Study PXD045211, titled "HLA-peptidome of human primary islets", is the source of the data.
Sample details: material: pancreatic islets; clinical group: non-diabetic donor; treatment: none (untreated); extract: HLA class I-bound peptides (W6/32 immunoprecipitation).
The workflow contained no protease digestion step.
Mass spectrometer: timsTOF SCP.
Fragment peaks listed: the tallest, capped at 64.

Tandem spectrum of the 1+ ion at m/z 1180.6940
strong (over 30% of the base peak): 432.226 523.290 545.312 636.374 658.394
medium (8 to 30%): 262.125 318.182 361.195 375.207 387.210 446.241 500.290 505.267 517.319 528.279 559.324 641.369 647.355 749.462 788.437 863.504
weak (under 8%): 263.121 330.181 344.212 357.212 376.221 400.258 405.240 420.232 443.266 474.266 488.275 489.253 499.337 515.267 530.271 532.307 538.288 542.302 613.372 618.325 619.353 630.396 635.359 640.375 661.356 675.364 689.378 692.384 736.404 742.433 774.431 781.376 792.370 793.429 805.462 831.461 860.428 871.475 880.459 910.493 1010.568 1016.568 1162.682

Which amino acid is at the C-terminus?
K (lysine).

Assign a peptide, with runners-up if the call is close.
* AVFNIIFTQK 99%

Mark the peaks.
- 376.221: y3
- 523.290: y4
- 636.374: y5
- 749.462: y6
- 863.504: y7
- 1010.568: y8
- 318.182: b3
- 432.226: b4
- 545.312: b5
- 658.394: b6
- 805.462: b7
- 619.353: y5-17
- 528.279: b5-17
- 641.369: b6-17
- 788.437: b7-17
- 1016.568: b9-18
- 517.319: a5
- 630.396: a6
- 375.207: int(FNI)
- 474.266: int(VFNI)

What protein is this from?
Kinesin-like protein KIF1A (KIF1A, Q12756), residues 219 to 228.

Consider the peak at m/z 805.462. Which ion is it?
The ion b7 gives the peak at m/z 805.462; it corresponds to the first 7 residues (AVFNIIF), charge 1+.

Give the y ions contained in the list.
y3, y4, y5, y6, y7 and y8.